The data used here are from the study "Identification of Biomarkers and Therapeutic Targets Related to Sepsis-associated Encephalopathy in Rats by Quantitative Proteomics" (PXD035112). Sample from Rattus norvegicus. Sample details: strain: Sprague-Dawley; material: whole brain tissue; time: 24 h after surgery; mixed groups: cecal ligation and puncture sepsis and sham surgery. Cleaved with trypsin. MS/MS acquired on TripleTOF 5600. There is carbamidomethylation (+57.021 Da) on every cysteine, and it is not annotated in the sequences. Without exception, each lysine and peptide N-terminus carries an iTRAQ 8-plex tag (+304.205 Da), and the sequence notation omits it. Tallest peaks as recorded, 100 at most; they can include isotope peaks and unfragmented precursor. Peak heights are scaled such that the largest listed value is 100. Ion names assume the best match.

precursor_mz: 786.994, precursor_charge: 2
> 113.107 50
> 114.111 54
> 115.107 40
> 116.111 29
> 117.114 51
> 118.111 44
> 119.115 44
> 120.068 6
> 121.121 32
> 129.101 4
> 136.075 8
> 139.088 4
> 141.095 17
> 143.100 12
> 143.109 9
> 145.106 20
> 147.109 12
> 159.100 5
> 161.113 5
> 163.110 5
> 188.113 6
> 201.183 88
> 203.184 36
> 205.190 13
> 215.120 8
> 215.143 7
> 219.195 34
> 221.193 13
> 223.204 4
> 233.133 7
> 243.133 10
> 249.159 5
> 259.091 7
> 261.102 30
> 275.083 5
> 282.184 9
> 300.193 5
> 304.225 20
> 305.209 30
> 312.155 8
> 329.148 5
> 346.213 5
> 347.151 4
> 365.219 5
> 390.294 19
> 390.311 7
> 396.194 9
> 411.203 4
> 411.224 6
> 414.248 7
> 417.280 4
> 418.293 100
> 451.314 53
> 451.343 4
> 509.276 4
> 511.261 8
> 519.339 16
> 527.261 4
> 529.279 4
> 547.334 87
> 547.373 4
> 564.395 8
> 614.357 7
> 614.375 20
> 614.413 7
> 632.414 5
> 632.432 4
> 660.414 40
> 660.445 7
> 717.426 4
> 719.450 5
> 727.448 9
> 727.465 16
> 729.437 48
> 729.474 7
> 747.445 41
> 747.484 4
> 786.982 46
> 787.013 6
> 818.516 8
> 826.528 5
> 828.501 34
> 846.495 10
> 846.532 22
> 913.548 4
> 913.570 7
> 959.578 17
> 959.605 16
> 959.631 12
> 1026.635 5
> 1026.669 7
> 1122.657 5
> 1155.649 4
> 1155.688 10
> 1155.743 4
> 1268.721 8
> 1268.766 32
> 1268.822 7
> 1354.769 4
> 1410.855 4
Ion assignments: 418.29 (b1), 547.33 (b2), 114.11 (tag reporter), 451.31 (y1), 117.11 (tag reporter), 113.11 (tag reporter), 729.44 (b4-H2O), 786.98 (prec 2+), 118.11 (tag reporter), 119.12 (tag reporter), 747.45 (b4), 660.41 (b3), 115.11 (tag reporter), 828.50 (b5-H2O), 121.12 (tag reporter), 305.21 (intact tag), 116.11 (tag reporter), 846.53 (b5), 614.38 (y2), 390.29 (a1), 959.61 (b6), 727.47 (y3), 519.34 (a2), 1155.69 (y7), 243.13 (internal EL), 136.08 (imm Y), 818.52 (a5), 913.57 (y5), 1122.66 (b7), 719.45 (a4), 826.53 (y4), 1026.64 (y6), 632.43 (a3)
Peptide call: LELSVLYK
Conf.: 0.99
Mods: only the fixed ones
Formula: C60[13C]14H125N15[15N]2O19
Monoisotopic mass: 1571.9748 Da
Bond coverage: 7 of 7
From protein: Ubiquitin thioesterase OTUB1 (Otub1, B2RYG6)
Protein positions: 52-59
Organism: Rattus norvegicus
Measured neutral mass: 1571.973 Da
Residues the ladder does not order: none